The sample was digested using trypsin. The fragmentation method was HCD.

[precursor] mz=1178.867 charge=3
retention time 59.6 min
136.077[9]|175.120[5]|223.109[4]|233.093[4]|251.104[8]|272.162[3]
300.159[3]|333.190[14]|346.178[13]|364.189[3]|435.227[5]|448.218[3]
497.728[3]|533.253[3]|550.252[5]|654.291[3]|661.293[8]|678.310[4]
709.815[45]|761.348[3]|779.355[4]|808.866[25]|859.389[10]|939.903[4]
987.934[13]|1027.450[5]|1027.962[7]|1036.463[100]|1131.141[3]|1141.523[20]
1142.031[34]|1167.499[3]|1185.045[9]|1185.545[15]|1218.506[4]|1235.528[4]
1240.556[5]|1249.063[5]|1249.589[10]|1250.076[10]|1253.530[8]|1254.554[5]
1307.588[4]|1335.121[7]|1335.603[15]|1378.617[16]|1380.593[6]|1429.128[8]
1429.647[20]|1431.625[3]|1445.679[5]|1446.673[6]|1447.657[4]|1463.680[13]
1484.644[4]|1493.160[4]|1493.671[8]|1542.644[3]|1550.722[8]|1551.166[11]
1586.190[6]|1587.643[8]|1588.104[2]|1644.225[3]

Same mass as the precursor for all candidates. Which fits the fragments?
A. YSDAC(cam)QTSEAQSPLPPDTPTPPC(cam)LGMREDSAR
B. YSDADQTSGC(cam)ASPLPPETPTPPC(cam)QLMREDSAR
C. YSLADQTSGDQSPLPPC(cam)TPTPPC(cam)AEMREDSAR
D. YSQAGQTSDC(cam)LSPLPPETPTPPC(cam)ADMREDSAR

Option: C; peptide: YSLADQTSGDQSPLPPC(cam)TPTPPC(cam)AEMREDSAR.

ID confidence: very high
Marked peaks:
175.12 → y1
333.19 → y3
448.22 → y4
661.29 → y11(2+)
709.82 → y12(2+)
808.87 → y14(2+)
859.39 → y15(2+)
987.93 → y17(2+)
1036.46 → y18(2+)
1141.52 → y20(2+)
1185.05 → y21(2+)
1249.06 → y22(2+)
1335.12 → y24(2+)
1378.62 → y25(2+)
1429.13 → y26(2+)
1493.16 → y27(2+)
1586.19 → y29(2+)
251.10 → b2
364.19 → b3
435.23 → b4
550.25 → b5
678.31 → b6
779.36 → b7
1253.53 → b12
1463.68 → b14
1027.45 → y18-18(2+)
1027.96 → y18-17(2+)
1240.56 → y22-17(2+)
1484.64 → y27-17(2+)
233.09 → b2-18
346.18 → b3-18
761.35 → b7-18
1235.53 → b12-18
1445.68 → b14-18
1446.67 → b14-17
223.11 → a2
272.16 → internal SLA
300.16 → internal LAD
654.29 → internal PPC(cam)TPT
136.08 → imm Y
1142.03 → y20(2+) iso1
1185.55 → y21(2+) iso1
1493.67 → y27(2+) iso1